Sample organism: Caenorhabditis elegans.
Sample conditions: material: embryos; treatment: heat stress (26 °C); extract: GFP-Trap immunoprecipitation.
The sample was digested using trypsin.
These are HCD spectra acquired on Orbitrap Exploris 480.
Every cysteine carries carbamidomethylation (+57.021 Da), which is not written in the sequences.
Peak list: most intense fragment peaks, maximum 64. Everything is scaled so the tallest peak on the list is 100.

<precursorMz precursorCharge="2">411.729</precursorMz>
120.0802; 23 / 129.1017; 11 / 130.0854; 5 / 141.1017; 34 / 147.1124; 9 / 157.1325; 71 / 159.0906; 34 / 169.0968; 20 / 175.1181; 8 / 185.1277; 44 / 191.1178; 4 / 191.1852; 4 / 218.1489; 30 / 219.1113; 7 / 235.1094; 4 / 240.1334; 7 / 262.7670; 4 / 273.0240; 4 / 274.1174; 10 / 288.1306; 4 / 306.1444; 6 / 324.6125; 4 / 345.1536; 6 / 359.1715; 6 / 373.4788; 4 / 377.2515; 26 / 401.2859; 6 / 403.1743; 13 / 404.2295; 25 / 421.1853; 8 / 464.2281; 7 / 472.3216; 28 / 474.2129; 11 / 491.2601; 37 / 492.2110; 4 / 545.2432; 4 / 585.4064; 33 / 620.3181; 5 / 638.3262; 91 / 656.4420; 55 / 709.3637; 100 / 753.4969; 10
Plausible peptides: {"IAFSWAK": 0.99}
Elemental formula: C41H59N9O9; Share of listed intensity explained: 66%; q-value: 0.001; Protein match: Phospholipid/glycerol acyltransferase domain-containing protein (acl-14, A0A486WXW2); Species: Caenorhabditis elegans
Matched peaks: 147.1124 -> y1, 218.1489 -> y2, 404.2295 -> y3, 491.2601 -> y4, 638.3262 -> y5, 709.3637 -> y6, 185.1277 -> b2, 129.1017 -> y1-H2O, 130.0854 -> y1-NH3, 620.3181 -> y5-H2O, 157.1325 -> a2, 191.1178 -> int(AF-CO), 219.1113 -> int(AF), 274.1174 -> int(SW), 288.1306 -> int(AFS-H2O), 306.1444 -> int(AFS), 345.1536 -> int(SWA), 403.1743 -> int(FSW-H2O), 421.1853 -> int(FSW), 120.0802 -> imm(F), 159.0906 -> imm(W)